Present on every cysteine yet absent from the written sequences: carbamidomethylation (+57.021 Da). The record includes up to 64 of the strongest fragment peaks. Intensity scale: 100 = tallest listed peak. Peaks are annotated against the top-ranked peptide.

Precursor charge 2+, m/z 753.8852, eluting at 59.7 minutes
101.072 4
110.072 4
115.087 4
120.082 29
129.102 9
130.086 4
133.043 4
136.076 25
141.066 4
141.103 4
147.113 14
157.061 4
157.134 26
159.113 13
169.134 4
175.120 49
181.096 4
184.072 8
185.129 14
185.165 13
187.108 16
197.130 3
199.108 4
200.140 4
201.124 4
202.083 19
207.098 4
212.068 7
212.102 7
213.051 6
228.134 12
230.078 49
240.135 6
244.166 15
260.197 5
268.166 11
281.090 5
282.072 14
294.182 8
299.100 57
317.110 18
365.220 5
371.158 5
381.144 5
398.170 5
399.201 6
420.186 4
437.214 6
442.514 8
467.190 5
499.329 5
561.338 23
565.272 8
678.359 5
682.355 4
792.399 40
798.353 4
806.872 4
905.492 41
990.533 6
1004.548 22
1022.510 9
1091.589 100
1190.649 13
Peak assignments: 175.120 (y1); 437.214 (y3); 565.272 (y4); 678.359 (y5); 792.399 (y6); 905.492 (y7); 1004.548 (y8); 1091.589 (y9); 1190.649 (y10); 230.078 (b2); 317.110 (b3); 420.186 (y3-NH3); 212.068 (b2-H2O); 213.051 (b2-NH3); 299.100 (b3-H2O); 398.170 (b4-H2O); 202.083 (a2); 159.113 (internal SV-CO); 187.108 (internal SV); 200.140 (internal LN-CO); 228.134 (internal LN); 101.072 (imm. Q); 120.082 (imm. F)
Candidates, best first:
#1 NDSVSVLNIQFDR	firm, 99%
Modifications: none | Formula: C64H103N19O23 | Monoisotopic mass: 1505.7474 Da | Precursor mass error: +5.6 ppm | Backbone bonds with an ion: 10 of 12 | Neutral mass: 1505.756 Da | Order taken from the database: N1-D2, F11-D12

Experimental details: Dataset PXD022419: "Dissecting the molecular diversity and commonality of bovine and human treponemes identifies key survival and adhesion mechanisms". For digestion, trypsin was used. Instrument of acquisition: Q Exactive.